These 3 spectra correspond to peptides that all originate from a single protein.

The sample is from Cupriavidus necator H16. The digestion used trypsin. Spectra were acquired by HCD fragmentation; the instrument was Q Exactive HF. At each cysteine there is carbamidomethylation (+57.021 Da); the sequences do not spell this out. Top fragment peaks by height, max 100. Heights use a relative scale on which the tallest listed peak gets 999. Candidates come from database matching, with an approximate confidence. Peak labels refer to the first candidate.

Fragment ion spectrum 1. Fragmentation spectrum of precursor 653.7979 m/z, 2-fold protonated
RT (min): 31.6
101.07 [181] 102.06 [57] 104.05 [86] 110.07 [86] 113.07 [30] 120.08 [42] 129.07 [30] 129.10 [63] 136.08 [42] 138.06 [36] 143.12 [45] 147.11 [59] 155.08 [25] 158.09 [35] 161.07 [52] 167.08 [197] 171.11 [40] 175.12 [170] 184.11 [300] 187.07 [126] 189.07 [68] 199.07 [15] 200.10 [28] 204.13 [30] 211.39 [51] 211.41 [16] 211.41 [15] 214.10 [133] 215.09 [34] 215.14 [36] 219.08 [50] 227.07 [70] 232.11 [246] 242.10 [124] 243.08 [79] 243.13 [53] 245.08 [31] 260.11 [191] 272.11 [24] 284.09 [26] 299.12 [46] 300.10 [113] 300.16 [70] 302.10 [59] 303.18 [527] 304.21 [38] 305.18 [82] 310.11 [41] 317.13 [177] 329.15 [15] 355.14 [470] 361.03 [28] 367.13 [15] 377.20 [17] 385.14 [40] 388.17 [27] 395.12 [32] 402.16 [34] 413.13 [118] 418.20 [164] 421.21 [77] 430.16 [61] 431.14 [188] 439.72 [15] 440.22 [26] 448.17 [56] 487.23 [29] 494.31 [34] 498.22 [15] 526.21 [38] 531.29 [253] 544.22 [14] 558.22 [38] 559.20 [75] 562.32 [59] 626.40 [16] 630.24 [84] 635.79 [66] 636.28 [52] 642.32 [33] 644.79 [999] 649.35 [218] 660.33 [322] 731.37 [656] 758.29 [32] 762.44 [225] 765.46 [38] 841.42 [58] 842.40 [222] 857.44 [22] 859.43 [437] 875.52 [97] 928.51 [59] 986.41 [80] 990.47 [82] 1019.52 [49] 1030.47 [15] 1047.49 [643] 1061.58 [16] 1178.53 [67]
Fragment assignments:
175.12 → y1 +R
303.18 → y3 +GA
418.20 → y4 +D
531.29 → y5 +L
660.33 → y6 +E
731.37 → y7 +A
859.43 → y8 +Q
990.47 → y9 +M
1047.49 → y10 +G
1178.53 → y11 +M
260.11 → b2 +QM
317.13 → b3 +G
448.17 → b4 +M
158.09 → y1-NH3
642.32 → y6-H2O
841.42 → y8-H2O
842.40 → y8-NH3
421.21 → y8-H2O^2
487.23 → y9-NH3^2
1030.47 → y10-NH3
242.10 → b2-H2O
243.08 → b2-NH3
299.12 → b3-H2O
300.10 → b3-NH3
430.16 → b4-H2O
431.14 → b4-NH3
558.22 → b5-H2O
559.20 → b5-NH3
630.24 → b6-NH3
758.29 → b7-H2O
986.41 → b9-H2O
101.07 → a1
232.11 → a2
644.79 → parent-H2O^2
129.07 → int GA
161.07 → int MG-CO
189.07 → int MG
200.10 → int QA
215.14 → int EL-CO
243.13 → int EL
329.15 → int QAE
388.17 → int GMQA
102.06 → immonium E
104.05 → immonium M
Possible identities:
1. QMGMQAELDGAR: near certain, 99%

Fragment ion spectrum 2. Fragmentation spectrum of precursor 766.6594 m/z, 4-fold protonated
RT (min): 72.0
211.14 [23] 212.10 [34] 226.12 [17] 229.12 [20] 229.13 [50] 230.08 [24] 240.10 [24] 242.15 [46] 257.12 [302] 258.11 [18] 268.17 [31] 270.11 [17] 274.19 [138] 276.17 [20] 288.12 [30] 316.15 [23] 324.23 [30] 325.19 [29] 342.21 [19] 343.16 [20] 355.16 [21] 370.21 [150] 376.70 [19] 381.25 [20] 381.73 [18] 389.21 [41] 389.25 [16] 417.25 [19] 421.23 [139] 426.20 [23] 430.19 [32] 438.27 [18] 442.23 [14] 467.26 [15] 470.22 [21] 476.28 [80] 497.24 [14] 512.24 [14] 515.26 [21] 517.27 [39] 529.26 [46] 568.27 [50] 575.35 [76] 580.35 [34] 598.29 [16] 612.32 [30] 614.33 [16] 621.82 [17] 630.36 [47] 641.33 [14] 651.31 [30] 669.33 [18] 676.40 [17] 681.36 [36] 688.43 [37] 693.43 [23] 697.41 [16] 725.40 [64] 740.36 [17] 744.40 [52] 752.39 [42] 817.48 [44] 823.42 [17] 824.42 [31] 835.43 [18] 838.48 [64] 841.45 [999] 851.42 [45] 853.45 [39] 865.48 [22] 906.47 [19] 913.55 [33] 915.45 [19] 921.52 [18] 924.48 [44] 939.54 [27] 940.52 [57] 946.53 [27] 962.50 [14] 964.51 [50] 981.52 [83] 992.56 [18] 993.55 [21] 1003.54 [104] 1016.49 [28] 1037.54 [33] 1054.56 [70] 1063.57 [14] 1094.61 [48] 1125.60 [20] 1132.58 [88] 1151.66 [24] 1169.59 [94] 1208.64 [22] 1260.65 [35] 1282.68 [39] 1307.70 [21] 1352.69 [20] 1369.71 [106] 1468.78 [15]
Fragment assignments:
274.19 → y2 +VR
389.21 → y3 +D
517.27 → y4 +Q
630.36 → y5 +L
744.40 → y6 +N
841.45 → y7 +P
421.23 → y7^2
940.52 → y8 +V
1054.56 → y9 +N
1169.59 → y10 +D
1282.68 → y11 +L
1369.71 → y12 +S
1468.78 → y13 +V
257.12 → b3 +NAA
370.21 → b4 +L
467.26 → b5 +P
580.35 → b6 +I
693.43 → b7 +L
981.52 → b10 +CAG
1094.61 → b11 +L
824.42 → y7-NH3
1037.54 → y9-NH3
1352.69 → y12-NH3
240.10 → b3-NH3
676.40 → b7-NH3
229.13 → a3
342.21 → a4
211.14 → int LP
212.10 → int PN
229.12 → int LD
230.08 → int DN
242.15 → int LQ
270.11 → int TAD-H2O
288.12 → int TAD
316.15 → int DTV
324.23 → int LPI
325.19 → int PNL
343.16 → int LDN
426.20 → int DNVP
430.19 → int SLDN
442.23 → int LDNV
568.27 → int PNLQD
612.32 → int PILCAG
Possible identities:
1. NAALPILCAGLLTADTVSLDNVPNLQDVR: near certain, 99%
Likely co-fragmented peptide: ATPQEAAALALQEGEEIVSLTR, 3+, precursor 766.41. Ions: y2 276.17, y3 389.25, y4 476.28, y5 575.35, y6 688.43, b8 740.36, y7 817.48, b9 853.45, b10 924.48, y8 946.53, y9 1003.54, y10 1132.58, y11 1260.65

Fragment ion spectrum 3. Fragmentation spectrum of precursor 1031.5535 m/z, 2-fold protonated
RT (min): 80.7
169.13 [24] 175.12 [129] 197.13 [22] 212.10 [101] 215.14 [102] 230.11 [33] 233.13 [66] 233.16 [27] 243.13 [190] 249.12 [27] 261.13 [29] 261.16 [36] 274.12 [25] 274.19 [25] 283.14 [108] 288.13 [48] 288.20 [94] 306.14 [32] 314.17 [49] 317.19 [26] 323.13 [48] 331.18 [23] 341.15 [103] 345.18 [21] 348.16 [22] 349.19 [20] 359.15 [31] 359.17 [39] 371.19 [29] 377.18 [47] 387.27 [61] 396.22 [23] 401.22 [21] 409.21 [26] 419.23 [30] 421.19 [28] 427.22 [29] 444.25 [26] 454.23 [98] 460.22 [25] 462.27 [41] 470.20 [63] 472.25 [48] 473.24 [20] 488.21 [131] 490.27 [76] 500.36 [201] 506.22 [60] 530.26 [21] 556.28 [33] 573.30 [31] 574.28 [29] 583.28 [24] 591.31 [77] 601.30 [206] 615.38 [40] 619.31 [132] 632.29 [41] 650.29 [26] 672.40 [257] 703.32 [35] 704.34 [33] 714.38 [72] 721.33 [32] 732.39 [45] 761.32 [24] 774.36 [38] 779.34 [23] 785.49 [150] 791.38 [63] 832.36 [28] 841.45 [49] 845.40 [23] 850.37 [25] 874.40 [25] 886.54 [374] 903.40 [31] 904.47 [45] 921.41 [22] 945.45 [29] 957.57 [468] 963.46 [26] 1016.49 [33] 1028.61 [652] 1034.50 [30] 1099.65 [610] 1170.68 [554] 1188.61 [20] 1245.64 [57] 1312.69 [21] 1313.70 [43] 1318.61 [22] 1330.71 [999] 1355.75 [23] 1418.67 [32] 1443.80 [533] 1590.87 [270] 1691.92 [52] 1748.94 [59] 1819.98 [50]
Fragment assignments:
175.12 → y1 +R
288.20 → y2 +L
387.27 → y3 +V
500.36 → y4 +L
615.38 → y5 +D
672.40 → y6 +G
785.49 → y7 +L
886.54 → y8 +T
957.57 → y9 +A
1028.61 → y10 +A
1099.65 → y11 +A
1170.68 → y12 +A
1330.71 → y13 +C
1443.80 → y14 +L
1590.87 → y15 +F
1691.92 → y16 +T
1748.94 → y17 +G
1819.98 → y18 +A
243.13 → b2 +IE
314.17 → b3 +A
371.19 → b4 +G
619.31 → b6 +TF
732.39 → b7 +L
963.46 → b9 +CA
1034.50 → b10 +A
454.23 → b5-H2O
601.30 → b6-H2O
714.38 → b7-H2O
945.45 → b9-H2O
1016.49 → b10-H2O
215.14 → a2
591.31 → a6
212.10 → int AGT-H2O
230.11 → int AGT
233.16 → int FL-CO
249.12 → int TF
261.16 → int FL
274.12 → int LC
288.13 → int GTF-H2O
306.14 → int GTF
359.15 → int EAGT
377.18 → int AGTF
419.23 → int GTFL
421.19 → int FLC
Possible identities:
1. IEAGTFLCAAAATLGDLVLR: near certain, 99%

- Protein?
  UDP-N-acetylglucosamine 1-carboxyvinyltransferase (murA, Q0K685).

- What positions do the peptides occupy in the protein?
  NAALPILCAGLLTADTVSLDNVPNLQDVR (23-51), QMGMQAELDGAR (59-70), IEAGTFLCAAAATLGDLVLR (233-252).

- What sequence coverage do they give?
  15% (61 of 416 residues).